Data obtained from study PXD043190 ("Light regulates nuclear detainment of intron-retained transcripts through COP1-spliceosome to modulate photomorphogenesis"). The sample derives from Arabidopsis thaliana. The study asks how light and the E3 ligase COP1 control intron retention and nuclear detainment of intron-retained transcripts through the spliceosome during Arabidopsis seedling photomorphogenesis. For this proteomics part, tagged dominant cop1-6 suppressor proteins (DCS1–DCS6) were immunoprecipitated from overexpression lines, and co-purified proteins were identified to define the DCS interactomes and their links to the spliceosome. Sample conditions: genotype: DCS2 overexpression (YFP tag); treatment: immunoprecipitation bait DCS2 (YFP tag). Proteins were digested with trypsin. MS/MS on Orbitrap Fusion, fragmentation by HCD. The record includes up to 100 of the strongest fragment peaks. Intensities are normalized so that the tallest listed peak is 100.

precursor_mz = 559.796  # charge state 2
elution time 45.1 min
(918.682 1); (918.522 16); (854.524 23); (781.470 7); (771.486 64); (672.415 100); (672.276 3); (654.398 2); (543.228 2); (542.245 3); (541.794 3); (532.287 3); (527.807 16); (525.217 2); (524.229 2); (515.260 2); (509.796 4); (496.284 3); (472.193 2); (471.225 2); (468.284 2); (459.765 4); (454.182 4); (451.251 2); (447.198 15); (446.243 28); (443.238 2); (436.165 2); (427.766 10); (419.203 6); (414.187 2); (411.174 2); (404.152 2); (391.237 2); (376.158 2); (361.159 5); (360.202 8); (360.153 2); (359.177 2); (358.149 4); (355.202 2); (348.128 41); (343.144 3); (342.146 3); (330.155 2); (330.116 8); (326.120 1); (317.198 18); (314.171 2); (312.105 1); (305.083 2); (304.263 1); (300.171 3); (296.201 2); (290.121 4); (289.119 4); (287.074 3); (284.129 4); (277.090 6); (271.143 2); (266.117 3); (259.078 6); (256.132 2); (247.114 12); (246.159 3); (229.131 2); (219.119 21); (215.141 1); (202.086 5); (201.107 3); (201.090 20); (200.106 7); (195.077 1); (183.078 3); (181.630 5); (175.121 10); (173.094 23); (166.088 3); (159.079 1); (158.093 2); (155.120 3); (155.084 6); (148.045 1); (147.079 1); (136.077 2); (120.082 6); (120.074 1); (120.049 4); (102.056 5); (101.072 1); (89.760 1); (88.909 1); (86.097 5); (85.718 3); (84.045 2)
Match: AEM[Oxidation]VILEAAR
How sure: 0.99
Lower-ranked matches: none in contention
PTMs: oxidation on M3 | Chemical formula: C47H83N13O16S | Bonds covered: 7 of 9 | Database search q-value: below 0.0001 | Protein's organism: Arabidopsis thaliana
Peak labels: 84.045 = immonium E-H2O, 86.097 = immonium L/I, 102.056 = immonium E, 158.093 = y1-NH3, 173.094 = a2, 175.121 = y1, 183.078 = b2-H2O, 201.090 = b2, 219.119 = internal M[Oxidation]V-CO, 229.131 = y2-NH3, 246.159 = y2, 247.114 = internal M[Oxidation]V, 259.078 = internal EM[Oxidation]-H2O, 277.090 = internal EM[Oxidation], 284.129 = b3-CH4SO, 300.171 = y3-NH3, 317.198 = y3, 330.116 = b3-H2O, 348.128 = b3, 358.149 = internal EM[Oxidation]V-H2O, 360.202 = internal M[Oxidation]VI, 376.158 = internal EM[Oxidation]V, 419.203 = a4, 427.766 = y8-CH4SO 2+, 446.243 = y4, 447.198 = b4, 451.251 = y8-NH3 2+, 459.765 = y8 2+, 496.284 = b5-CH4SO, 527.807 = prec-CH4SO 2+, 654.398 = y6-H2O, 672.415 = y6, 771.486 = y7, 854.524 = y8-CH4SO, 918.522 = y8